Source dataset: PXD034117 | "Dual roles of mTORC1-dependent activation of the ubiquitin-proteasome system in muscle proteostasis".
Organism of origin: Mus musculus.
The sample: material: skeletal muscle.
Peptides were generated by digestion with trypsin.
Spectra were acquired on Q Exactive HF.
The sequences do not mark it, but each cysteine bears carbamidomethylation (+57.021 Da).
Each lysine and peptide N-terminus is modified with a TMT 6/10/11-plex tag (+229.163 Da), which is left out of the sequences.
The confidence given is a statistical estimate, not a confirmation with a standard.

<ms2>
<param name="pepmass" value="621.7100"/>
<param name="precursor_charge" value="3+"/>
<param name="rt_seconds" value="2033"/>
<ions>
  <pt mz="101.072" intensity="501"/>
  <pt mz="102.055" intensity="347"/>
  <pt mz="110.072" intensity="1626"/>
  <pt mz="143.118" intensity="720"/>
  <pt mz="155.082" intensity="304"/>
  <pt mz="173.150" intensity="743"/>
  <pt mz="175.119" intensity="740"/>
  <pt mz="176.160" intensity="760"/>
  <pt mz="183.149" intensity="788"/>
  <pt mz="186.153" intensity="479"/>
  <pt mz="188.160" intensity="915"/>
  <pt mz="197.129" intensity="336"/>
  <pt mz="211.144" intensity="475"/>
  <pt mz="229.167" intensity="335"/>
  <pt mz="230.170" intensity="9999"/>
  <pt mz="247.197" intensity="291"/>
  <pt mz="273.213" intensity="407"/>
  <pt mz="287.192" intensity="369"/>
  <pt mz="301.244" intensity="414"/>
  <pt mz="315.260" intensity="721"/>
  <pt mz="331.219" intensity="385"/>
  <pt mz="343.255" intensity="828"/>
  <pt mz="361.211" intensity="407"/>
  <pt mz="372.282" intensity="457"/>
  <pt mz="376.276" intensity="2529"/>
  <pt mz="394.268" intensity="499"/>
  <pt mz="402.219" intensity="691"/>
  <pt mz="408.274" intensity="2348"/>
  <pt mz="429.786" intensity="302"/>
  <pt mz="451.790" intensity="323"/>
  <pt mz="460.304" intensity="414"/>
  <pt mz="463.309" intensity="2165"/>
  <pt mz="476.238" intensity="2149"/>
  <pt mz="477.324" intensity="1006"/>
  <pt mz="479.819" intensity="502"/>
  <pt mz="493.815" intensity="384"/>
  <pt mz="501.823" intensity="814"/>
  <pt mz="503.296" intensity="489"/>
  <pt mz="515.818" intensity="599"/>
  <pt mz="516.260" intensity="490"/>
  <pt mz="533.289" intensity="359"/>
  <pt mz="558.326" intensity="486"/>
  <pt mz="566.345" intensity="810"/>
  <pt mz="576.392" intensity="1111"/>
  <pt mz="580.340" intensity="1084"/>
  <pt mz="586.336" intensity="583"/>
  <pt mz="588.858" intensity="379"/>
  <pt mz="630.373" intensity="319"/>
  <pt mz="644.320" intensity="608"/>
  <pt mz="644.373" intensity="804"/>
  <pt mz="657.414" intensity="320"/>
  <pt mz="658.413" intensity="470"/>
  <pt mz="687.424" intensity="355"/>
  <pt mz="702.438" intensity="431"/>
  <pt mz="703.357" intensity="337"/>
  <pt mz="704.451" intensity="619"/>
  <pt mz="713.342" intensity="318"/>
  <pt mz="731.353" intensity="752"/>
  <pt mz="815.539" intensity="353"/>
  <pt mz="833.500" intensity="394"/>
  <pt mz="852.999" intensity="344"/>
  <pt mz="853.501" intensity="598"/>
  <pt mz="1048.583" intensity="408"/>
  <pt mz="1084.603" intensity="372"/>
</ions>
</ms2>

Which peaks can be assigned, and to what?
y1+ = 376.28, y2+ = 463.31, y3+ = 576.39, y4+ = 704.45, y5+ = 833.50, y7+ = 1048.58, b1+ = 343.26, b3+ = 815.54, b3++ = 408.27, b4++ = 451.79, b5++ = 515.82, b6++ = 580.34, b7++ = 644.37, y4-NH3+ = 687.42, a1+ = 315.26, imm(Q) = 101.07, imm(E) = 102.06, tag ion = 230.17

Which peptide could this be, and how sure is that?
* LKDSQEQLSK (0.99)

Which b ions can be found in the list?
b1, b3, b4, b5, b6 and b7.

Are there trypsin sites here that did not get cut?
1 missed: after K2.

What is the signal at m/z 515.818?
The annotation at m/z 515.818 is b5++, which stands for the first 5 residues (LKDSQ), charge 2+.

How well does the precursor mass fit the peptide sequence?
The error is 0.0 ppm relative to the theoretical m/z of 621.7100.